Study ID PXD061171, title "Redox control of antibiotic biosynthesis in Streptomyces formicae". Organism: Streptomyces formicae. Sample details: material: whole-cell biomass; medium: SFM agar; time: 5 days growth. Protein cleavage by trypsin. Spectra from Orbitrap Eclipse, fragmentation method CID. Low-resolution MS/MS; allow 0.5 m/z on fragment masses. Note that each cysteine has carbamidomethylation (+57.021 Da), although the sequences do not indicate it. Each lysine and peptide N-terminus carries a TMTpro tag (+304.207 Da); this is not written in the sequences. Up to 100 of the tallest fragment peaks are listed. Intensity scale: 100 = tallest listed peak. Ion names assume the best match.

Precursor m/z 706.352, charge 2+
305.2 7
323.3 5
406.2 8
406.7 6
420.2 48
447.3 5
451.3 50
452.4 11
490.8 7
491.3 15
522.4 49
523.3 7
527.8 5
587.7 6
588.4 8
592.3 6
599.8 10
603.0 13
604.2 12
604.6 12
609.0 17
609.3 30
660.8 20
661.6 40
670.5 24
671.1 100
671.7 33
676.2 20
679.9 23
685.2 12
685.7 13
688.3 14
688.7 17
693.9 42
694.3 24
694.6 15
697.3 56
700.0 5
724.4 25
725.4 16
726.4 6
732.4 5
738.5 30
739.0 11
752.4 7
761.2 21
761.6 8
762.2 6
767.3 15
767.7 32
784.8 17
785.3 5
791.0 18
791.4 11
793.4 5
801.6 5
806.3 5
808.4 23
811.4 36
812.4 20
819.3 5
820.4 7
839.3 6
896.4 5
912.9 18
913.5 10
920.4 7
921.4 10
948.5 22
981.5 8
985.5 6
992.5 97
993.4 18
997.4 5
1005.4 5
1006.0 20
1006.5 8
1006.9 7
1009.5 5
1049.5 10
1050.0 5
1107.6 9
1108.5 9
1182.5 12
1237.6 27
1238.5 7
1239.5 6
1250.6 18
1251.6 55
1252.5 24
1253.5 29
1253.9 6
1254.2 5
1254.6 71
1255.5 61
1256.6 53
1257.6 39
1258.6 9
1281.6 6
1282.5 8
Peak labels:
y6+	808.4
y7+	921.4
y8+	992.5
b1+	420.2
b2+	491.3
b3+	604.6
b6+	948.5
b7+	1108.5
b8+	1237.6
y3-NH3+	447.3
y6-NH3+	791.4
parent-H2O++	697.3
y8+ isotope	993.4
b8+ isotope	1238.5
Call: DAITGWCER - 90%
PTMs: only the fixed ones | Molecular formula: C54[13C]7H95N15[15N]2O19S | Theoretical neutral mass: 1410.6886 Da | Species: Streptomyces formicae | Order taken from the database: T4-W6